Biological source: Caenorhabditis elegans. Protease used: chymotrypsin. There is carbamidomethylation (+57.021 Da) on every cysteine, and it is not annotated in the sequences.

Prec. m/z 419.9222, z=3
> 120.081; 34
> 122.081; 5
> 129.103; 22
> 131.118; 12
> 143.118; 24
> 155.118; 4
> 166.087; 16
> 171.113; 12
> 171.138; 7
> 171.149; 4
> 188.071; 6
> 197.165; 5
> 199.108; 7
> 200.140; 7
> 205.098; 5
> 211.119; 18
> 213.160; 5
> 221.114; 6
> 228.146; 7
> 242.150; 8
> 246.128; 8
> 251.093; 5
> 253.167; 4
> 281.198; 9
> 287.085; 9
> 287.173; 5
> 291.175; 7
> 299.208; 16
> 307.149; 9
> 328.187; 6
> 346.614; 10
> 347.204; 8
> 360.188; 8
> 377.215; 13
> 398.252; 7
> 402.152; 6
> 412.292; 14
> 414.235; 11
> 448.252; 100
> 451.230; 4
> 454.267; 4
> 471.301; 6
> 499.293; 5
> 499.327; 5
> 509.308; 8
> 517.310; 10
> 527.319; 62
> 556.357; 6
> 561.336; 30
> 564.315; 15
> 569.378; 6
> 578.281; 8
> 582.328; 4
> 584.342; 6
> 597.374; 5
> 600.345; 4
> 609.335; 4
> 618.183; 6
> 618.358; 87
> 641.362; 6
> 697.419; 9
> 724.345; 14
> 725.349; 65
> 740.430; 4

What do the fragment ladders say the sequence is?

The precursor sits at m/z 419.9222 with charge 3+, so the neutral mass is 1256.745 Da.

For the y series, read from the C-terminus and start from water plus a proton (19.018):
y2 221.114: +202.096 = perhaps A + M, or T + T (order unknown)
y3 377.215: +156.101 = R
y4 448.252: +71.037 = A
y5 561.336: +113.084 = L/I
y6 618.358: +57.022 = G
Spacing between the final y ion and MH+: 639.39 = a gap, not read here

b fragments, read from the N-terminus, starting with one proton (1.007):
b2 200.140: +199.133 = perhaps A + K (order unknown)
b3 299.208: +99.068 = V
b4 412.292: +113.084 = L/I
b5 527.319: +115.027 = D
b7 697.419: +170.100 = perhaps A + V, or G + L/I (order unknown)

The complement of y 618.358 lies 113.08 from b 527.319: L/I

Result: (199.133 Da)VLDLGLAR(202.096 Da), incomplete where a mass is shown. Leu and Ile weigh the same, so both are written L.

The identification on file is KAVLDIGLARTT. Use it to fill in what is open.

199.133: KA, 199.132 by calculation
202.096: TT, 202.095 by calculation
The peptide's calculated mass is 1256.745 Da.

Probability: 99%
Peaks accounted for:
y2	221.114
y3	377.215
y4	448.252
y5	561.336
y6	618.358
b2	200.140
b3	299.208
b4	412.292
b5	527.319
b7	697.419
y3-NH3	360.188
y6-H2O	600.345
b3-H2O	281.198
b5-H2O	509.308
a5	499.327
internal AV-CO	143.118
internal AV	171.113
internal VL	213.160
internal AR	228.146
internal GLA	242.150
internal VLD	328.187
internal GLAR	398.252